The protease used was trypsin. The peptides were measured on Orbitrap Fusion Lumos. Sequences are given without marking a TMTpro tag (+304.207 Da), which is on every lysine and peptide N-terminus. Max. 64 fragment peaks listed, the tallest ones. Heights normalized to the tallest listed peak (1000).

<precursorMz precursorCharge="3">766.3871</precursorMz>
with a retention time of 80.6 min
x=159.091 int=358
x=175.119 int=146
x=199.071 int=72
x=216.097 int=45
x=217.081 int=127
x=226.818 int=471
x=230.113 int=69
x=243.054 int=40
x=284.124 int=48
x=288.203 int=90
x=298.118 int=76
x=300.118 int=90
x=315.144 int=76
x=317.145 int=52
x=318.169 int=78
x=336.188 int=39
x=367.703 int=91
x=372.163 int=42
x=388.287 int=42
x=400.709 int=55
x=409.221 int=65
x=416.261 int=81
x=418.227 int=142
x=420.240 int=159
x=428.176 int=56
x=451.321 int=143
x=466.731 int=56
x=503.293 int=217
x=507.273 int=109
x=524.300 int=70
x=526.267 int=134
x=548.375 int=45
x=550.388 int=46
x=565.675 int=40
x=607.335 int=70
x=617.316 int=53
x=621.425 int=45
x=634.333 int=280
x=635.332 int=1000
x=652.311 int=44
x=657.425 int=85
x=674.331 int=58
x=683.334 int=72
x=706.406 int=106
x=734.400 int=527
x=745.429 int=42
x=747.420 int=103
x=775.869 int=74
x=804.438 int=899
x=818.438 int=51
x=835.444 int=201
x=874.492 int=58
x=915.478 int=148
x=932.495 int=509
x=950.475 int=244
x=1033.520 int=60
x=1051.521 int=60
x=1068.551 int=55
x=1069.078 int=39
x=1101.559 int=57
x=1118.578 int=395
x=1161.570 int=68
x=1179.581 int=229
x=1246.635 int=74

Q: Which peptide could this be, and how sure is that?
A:
1. DSQVTDTQWQGLMSQLR | 99%

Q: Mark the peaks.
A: 175.12 y1 +R | 288.20 y2 +L | 416.26 y3 +Q | 503.29 y4 +S | 634.33 y5 +M | 747.42 y6 +L | 804.44 y7 +G | 932.50 y8 +Q | 1118.58 y9 +W | 1246.64 y10 +Q | 420.24 b1 +D | 507.27 b2 +S | 635.33 b3 +Q | 734.40 b4 +V | 835.44 b5 +T | 950.48 b6 +D | 1051.52 b7 +T | 1179.58 b8 +Q | 915.48 y8-NH3 | 1101.56 y9-NH3 | 617.32 b3-H2O | 1033.52 b7-H2O | 1161.57 b8-H2O | 607.34 a3 | 706.41 a4 | 199.07 internal TD-H2O | 216.10 internal SQ | 217.08 internal TD | 230.11 internal TQ | 315.14 internal QW | 159.09 immonium W

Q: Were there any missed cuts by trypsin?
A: No missed sites.

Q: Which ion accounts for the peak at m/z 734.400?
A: Identity of m/z 734.400: b4 - the first 4 residues (DSQV), charge 1+.